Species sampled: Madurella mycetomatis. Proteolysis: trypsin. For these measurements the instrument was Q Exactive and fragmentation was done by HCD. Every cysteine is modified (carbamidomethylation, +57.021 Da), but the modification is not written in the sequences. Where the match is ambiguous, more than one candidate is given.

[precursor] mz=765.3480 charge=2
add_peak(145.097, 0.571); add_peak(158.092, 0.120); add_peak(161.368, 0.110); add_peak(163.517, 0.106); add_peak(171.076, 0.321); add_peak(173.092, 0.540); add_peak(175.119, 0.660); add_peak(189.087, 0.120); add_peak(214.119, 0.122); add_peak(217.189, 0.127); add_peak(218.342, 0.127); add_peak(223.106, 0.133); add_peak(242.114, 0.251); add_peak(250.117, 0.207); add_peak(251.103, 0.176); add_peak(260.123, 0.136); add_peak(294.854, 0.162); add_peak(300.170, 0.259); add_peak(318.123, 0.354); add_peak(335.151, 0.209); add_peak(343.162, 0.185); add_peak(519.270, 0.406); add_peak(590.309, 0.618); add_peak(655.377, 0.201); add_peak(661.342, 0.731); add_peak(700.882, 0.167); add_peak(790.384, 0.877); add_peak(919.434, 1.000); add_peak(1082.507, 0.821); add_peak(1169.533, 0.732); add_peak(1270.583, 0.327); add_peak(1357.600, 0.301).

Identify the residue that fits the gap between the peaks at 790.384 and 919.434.
They sit 129.050 apart, and that matches glutamate (E) (residue mass 129.043).

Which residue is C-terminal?
Residue: arginine (R).

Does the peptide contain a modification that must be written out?
Modifications to report: none.

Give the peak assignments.
175.119 → y1
335.151 → y2
519.270 → y4
590.309 → y5
661.342 → y6
790.384 → y7
919.434 → y8
1082.507 → y9
1169.533 → y10
1270.583 → y11
1357.600 → y12
173.092 → b2
260.123 → b3
158.092 → y1-NH3
318.123 → y2-NH3
242.114 → b3-H2O
343.162 → b4-H2O
145.097 → a2
171.076 → ST-H2O internal
189.087 → ST internal
214.119 → AAA internal
223.106 → SY-CO internal
251.103 → SY internal

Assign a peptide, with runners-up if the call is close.
1) TASTSYEEAAALCR [very high, 99%]

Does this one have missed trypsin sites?
No.